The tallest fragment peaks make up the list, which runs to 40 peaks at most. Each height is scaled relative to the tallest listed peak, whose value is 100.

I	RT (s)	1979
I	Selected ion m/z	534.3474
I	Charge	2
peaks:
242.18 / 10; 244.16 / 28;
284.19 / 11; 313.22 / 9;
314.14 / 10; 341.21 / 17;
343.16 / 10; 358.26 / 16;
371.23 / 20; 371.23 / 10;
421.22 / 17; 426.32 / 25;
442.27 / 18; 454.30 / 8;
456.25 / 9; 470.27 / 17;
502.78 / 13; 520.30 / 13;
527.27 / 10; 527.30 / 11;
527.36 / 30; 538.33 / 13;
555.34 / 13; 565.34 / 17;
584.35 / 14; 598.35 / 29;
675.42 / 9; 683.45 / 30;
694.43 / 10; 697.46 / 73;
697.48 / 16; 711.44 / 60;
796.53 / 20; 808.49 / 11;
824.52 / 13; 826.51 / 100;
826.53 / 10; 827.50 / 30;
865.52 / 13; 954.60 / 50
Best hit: LKEGIGLLPK
Est. probability: 0.99
Formula: C50H90N12O13
Monoisotopic mass: 1066.6750 Da
Share of listed intensity explained: 56%
Bond coverage: 7 of 9
Measured neutral mass: 1066.680 Da
What each peak is: 244.16: y2 | 527.36: y5 | 697.46: y7 | 826.51: y8 | 954.60: y9 | 242.18: b2 | 371.23: b3 | 598.35: b6 | 711.44: b7 | 824.52: b8 | 808.49: y8-H2O | 683.45: a7 | 796.53: a8

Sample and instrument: Sample: Chryseobacterium nematophagum. Sample details: material: culture supernatant (secreted proteins); genotype: wild type; time: overnight culture; extract: TCA precipitation. Proteins were digested with trypsin. Instrument = timsTOF HT.